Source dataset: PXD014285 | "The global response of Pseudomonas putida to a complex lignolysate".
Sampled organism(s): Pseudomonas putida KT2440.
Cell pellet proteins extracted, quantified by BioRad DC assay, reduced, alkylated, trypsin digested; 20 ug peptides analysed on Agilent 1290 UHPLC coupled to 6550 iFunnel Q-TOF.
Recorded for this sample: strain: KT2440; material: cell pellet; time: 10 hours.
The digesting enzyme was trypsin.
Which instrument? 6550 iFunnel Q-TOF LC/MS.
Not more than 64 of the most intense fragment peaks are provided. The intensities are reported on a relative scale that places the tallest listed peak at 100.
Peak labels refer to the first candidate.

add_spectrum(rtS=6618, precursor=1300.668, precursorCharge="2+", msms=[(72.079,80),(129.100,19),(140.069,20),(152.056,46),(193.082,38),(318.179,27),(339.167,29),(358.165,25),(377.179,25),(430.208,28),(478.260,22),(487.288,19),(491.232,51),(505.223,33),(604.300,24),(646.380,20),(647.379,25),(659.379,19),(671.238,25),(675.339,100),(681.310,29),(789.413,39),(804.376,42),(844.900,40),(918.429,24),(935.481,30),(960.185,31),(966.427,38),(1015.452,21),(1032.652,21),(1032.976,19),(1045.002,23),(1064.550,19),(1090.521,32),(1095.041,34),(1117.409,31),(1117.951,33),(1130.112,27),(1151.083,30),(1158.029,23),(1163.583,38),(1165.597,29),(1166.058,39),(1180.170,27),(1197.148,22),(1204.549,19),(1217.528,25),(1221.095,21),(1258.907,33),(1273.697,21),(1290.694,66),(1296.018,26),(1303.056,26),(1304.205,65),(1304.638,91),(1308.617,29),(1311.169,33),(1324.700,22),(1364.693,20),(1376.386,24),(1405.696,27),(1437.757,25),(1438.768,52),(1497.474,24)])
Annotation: 646.38 y6; 1290.69 y12; 1437.76 y13 +F; 358.17 b3 +DLE; 505.22 b4 +F; 604.30 b5 +V; 675.34 b6 +A; 935.48 b8 +IF; 1064.55 b9 +E; 1163.58 b10 +V; 318.18 int. FVA; 72.08 Imm-V
Sequences that fit:
- DLEFVAIFEVFPEFTVAGLESIK (very likely, 90%)
PTMs: none | Theoretical neutral mass: 2599.3462 Da | Share of listed intensity explained: 24% | Backbone bonds with an ion: 9 of 22 | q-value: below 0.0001 | Protein match: Trigger factor (tig, Q88KJ1) | Location: 102-124 | Protein's organism: Pseudomonas putida | Precursor neutral mass: 2599.321 Da | Order not fixed by the main ion series: D1-E3, I7-F8, P12-A17, G18-K23